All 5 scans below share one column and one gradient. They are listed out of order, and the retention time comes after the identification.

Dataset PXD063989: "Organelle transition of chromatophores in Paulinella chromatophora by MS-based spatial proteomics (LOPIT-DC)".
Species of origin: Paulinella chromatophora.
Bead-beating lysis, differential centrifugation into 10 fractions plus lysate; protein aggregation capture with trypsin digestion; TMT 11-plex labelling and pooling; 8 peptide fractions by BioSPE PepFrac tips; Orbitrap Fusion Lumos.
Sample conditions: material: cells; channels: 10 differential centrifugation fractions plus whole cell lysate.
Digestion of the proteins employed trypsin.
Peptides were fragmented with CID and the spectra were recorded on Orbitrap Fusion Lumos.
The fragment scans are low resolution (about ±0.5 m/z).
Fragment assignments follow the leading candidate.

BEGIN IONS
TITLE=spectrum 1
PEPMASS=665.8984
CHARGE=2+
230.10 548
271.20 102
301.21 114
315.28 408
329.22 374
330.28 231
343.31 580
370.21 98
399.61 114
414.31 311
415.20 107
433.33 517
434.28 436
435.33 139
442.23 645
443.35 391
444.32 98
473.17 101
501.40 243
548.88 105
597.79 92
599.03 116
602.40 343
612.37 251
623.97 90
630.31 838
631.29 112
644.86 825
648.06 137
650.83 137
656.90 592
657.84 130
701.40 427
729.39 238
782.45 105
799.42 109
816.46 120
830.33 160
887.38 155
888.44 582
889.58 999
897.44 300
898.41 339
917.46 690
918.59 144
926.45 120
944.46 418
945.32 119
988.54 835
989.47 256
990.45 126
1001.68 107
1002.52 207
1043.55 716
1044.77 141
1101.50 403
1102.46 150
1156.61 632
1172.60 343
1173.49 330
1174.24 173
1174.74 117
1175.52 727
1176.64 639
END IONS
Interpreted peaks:
- y(5), 602.40
- y(6), 701.40
- y(7), 830.33
- y(8), 917.46
- y(9), 988.54
- b(1), 343.31
- b(2), 414.31
- b(3), 501.40
- b(4), 630.31
- b(5), 729.39
- b(6), 816.46
- b(7), 944.46
- b(8), 1043.55
- b(9), 1156.61
- y(2)-NH3, 271.20
- y(3)-NH3, 370.21
- b(4)-H2O, 612.37
- b(7)-H2O, 926.45
- a(1), 315.28
- precursor-H2O++, 656.90
- b(2) M+1, 415.20
- b(4) M+1, 631.29
- y(8) M+1, 918.59
- b(7) M+1, 945.32
- y(9) M+1, 989.47
Candidates, best first: {"(tmt)-LASEVSQVLR": "very strong"}
Elution time: 80.9 minutes

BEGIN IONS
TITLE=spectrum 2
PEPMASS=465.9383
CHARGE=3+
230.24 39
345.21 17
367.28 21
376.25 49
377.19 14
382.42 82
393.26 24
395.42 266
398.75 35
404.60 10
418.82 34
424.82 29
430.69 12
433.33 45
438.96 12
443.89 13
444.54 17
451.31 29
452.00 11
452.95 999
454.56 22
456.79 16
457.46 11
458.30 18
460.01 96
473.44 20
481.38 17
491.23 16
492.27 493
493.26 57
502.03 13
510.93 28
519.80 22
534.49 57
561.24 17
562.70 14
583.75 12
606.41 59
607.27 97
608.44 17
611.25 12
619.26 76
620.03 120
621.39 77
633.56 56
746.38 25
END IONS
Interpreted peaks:
- y(1), 376.25
- y(2), 433.33
- y(3), 534.49
- y(4), 633.56
- y(5)++, 395.42
- y(6)++, 452.95
- b(2), 492.27
- b(3), 607.27
- b(4)++, 382.42
- b(4)-NH3, 746.38
- precursor-H2O+++, 460.01
- b(2) M+1, 493.26
- b(3) M+1, 608.44
Candidates, best first: {"(tmt)-FDDRVTGK(tmt)": "very strong"}
Elution time: 35.6 minutes

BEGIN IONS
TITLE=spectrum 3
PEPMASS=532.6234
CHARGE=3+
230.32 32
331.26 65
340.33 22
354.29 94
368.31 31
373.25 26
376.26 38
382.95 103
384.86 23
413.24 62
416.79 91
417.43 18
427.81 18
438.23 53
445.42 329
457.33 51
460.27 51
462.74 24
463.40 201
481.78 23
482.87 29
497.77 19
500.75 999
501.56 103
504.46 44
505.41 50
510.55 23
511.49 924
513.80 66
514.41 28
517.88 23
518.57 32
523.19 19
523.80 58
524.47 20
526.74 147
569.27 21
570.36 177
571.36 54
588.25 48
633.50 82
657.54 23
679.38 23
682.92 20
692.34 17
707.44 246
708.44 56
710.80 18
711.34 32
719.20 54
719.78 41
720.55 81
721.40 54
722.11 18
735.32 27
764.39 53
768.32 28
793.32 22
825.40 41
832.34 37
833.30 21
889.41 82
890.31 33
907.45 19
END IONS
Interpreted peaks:
- y(3), 331.26
- y(4), 460.27
- y(5), 588.25
- y(6), 735.32
- y(6)++, 368.31
- y(7), 832.34
- y(7)++, 416.79
- y(8), 889.41
- y(8)++, 445.42
- y(9)++, 513.80
- b(2), 457.33
- b(4), 707.44
- b(4)++, 354.29
- b(5), 764.39
- b(5)++, 382.95
- b(9)++, 633.50
- b(10)++, 682.92
- b(11)++, 711.34
- b(3) or y(10)++, 570.36
- precursor-H2O+++, 526.74
- b(4) M+1, 708.44
- y(7) M+1, 833.30
- y(8) M+1, 890.31
Candidates, best first: {"(tmt)-NLIHGPM(ox)QEVGR": "very strong"}
Elution time: 30.8 minutes

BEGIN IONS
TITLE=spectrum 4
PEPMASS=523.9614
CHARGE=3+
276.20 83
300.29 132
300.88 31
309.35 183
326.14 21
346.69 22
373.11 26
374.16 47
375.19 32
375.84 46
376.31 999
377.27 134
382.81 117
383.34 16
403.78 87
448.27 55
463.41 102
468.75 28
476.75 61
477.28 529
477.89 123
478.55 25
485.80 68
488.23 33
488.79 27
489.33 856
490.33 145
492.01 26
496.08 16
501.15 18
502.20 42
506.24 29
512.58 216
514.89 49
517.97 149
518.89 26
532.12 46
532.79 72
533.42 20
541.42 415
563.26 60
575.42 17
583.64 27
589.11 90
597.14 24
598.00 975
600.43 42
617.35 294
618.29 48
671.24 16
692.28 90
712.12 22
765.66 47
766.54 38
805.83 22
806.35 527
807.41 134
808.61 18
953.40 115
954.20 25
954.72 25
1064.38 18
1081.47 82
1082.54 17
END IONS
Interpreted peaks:
- y(1), 376.31
- y(2), 489.33
- y(3), 617.35
- y(3)++, 309.35
- y(4)++, 382.81
- b(2), 448.27
- b(3), 563.26
- b(4), 692.28
- b(4)++, 346.69
- b(5), 806.35
- b(5)++, 403.78
- b(6), 953.40
- b(6)++, 477.28
- b(7), 1081.47
- b(7)++, 541.42
- b(8)++, 598.00
- y(3)-NH3, 600.43
- precursor-H2O+++, 517.97
- y(2) M+1, 490.33
- y(3) M+1, 618.29
- b(5) M+1, 807.41
- b(7) M+1, 1082.54
Candidates, best first: {"(tmt)-FADENFQLK(tmt)": "very strong"}
Elution time: 85.8 minutes

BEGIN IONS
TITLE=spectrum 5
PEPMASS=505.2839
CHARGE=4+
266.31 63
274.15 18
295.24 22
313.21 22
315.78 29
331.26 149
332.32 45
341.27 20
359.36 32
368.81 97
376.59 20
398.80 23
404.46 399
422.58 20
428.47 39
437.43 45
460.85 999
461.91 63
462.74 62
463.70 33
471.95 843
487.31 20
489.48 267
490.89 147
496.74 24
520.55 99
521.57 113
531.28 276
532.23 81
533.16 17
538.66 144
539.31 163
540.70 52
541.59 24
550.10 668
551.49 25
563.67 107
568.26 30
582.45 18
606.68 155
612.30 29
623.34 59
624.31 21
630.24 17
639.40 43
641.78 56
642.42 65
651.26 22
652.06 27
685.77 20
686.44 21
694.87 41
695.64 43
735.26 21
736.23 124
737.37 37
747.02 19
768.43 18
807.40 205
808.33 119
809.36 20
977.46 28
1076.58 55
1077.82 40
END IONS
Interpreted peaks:
- y(2), 274.15
- y(3), 331.26
- y(5), 531.28
- y(6)++, 315.78
- y(10)++, 471.95
- y(11)++, 521.57
- y(12)++, 550.10
- y(14)++, 641.78
- b(3), 623.34
- b(4)++, 368.81
- b(5), 807.40
- b(5)++, 404.46
- b(6)++, 460.85
- b(7), 977.46
- b(7)++, 489.48
- b(8), 1076.58
- b(12)++, 694.87
- y(3)-H2O, 313.21
- y(6)-H2O, 612.30
- y(5) M+1, 532.23
- b(3) M+1, 624.31
- b(5) M+1, 808.33
Candidates, best first: {"(tmt)-ETYLALGVPGASVAEGVR": "very strong"}
Elution time: 99.2 minutes